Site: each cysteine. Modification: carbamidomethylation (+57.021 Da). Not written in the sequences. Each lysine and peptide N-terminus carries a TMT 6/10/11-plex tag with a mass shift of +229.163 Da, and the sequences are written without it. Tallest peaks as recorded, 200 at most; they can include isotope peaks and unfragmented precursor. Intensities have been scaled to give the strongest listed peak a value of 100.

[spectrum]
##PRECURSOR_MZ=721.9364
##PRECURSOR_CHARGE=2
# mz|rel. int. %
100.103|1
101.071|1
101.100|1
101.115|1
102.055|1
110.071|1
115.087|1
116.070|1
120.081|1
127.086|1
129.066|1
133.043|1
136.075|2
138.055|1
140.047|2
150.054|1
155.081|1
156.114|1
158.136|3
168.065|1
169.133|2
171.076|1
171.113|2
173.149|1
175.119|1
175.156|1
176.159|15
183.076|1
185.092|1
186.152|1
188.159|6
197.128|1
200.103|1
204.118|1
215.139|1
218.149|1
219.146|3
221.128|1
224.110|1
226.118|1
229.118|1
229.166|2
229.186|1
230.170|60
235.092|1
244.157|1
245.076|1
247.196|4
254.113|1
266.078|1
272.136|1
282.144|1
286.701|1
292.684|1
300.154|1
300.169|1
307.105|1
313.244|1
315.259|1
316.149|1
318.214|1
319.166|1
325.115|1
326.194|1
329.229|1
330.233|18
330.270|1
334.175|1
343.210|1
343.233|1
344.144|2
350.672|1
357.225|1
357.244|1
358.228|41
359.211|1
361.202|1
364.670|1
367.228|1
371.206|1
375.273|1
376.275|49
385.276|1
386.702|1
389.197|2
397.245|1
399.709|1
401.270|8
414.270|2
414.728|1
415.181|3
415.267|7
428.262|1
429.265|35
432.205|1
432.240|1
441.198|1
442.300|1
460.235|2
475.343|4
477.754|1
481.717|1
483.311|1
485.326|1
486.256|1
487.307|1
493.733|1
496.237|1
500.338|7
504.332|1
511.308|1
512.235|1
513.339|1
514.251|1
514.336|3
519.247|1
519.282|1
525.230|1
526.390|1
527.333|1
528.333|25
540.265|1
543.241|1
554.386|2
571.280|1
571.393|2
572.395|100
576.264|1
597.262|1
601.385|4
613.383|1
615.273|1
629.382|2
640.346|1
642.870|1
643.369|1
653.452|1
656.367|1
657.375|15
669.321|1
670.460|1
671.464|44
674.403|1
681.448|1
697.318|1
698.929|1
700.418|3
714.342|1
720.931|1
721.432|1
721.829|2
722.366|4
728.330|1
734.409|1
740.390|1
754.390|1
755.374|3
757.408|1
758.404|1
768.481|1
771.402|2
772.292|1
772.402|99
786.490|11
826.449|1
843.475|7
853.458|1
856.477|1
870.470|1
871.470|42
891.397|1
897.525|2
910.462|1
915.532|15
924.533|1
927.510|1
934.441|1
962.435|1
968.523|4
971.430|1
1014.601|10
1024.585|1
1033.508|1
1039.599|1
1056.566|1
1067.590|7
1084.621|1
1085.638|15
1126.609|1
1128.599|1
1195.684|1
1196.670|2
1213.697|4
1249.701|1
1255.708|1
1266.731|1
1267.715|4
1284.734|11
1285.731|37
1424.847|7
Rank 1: QAVEDVPVK 99%
Mods: only the fixed ones
Monoisotopic mass: 1441.8546 Da
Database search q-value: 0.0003
Protein: 3-methyl-2-oxobutanoate dehydrogenase (2-methylpropanoyl-transferring) (NEMVEDRAFT_v1g222088, A7T476)
Protein positions: 176-184
Species: Nematostella vectensis
Neutral mass: 1441.858 Da
Fragment assignments: 101.071 [immonium Q] | 102.055 [immonium E] | 169.133 [internal VP-CO] | 171.113 [internal AV] | 197.128 [internal VP] | 229.118 [internal VE] | 230.170 [tag ion] | 245.076 [internal ED] | 282.144 [internal AVE-H2O] | 300.154 [internal AVE] | 330.233 [a(1)] | 344.144 [internal VED] | 358.228 [b(1)] | 376.275 [y(1)] | 401.270 [a(2)] | 415.181 [internal AVED] | 429.265 [b(2)] | 441.198 [internal EDVP] | 475.343 [y(2)] | 500.338 [a(3)] | 511.308 [b(3)-NH3] | 528.333 [b(3)] | 554.386 [y(3)-H2O] | 572.395 [y(3)] | 629.382 [a(4)] | 640.346 [b(4)-NH3] | 653.452 [y(4)-H2O] | 657.375 [b(4)] | 671.464 [y(4)] | 754.390 [b(5)-H2O] | 755.374 [b(5)-NH3] | 768.481 [y(5)-H2O] | 772.402 [b(5)] | 786.490 [y(5)] | 843.475 [a(6)] | 853.458 [b(6)-H2O] | 871.470 [b(6)] | 897.525 [y(6)-H2O] | 915.532 [y(6)] | 968.523 [b(7)] | 1014.601 [y(7)] | 1039.599 [a(8)] | 1067.590 [b(8)] | 1085.638 [y(8)]

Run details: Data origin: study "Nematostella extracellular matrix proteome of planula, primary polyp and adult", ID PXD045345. The sample comes from Nematostella vectensis. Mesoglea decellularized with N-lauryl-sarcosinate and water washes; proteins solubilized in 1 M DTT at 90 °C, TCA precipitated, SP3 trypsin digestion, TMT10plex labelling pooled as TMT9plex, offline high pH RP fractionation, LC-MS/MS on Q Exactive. The sample: material: decellularized mesoglea (extracellular matrix). Proteolysis: trypsin. The measurements were made on Q Exactive.